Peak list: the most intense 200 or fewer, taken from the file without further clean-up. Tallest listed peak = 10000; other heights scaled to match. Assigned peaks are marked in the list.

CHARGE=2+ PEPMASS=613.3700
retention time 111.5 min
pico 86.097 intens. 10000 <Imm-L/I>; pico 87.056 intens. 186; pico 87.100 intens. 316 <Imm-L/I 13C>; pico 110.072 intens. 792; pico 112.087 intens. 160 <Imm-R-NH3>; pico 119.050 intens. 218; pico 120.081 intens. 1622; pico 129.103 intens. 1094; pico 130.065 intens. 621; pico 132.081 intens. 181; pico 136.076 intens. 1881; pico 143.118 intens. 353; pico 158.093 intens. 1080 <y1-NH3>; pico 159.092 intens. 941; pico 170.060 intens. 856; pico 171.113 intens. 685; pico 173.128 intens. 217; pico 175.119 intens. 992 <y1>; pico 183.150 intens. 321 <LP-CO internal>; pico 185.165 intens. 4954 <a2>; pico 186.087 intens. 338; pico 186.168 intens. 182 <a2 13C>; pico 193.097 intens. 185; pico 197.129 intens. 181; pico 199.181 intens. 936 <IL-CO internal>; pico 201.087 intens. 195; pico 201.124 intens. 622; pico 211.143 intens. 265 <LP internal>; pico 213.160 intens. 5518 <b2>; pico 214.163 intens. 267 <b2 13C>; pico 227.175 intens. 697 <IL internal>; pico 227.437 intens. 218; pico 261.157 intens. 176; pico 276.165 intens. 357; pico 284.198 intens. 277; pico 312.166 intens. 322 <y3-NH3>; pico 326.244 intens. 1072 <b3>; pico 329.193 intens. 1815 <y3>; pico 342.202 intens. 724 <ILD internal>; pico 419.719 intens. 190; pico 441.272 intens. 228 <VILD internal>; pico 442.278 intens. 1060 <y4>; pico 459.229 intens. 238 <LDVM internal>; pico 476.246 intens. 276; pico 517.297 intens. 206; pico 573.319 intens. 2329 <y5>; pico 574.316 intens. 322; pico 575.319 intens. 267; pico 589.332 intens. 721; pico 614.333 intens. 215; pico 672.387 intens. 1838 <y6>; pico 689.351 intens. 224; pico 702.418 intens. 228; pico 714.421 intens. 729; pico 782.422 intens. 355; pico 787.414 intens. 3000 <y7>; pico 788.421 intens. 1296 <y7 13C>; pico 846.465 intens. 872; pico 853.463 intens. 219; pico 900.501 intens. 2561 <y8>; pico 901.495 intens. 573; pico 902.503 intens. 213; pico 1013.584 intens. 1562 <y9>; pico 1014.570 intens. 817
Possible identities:
  LVILDVMLPGR (prob. 0.99)
Formula: C56H100N14O14S; Calculated mass: 1224.7264 Da; Share of listed intensity explained: 70%; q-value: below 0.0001; Species: Paracoccus denitrificans; Neutral mass: 1224.725 Da; Residues whose order the peaks leave open: L1-V2, P9-G10

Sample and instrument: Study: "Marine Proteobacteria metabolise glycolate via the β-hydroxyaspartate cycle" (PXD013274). The sample was taken from Paracoccus denitrificans PD1222. Conditions of this sample: strain: PD1222; material: cells; time: mid-exponential phase; extract: SDS lysate, tryptic peptides (SP3). Enzyme: trypsin. The experiment used Q Exactive as its mass spectrometer.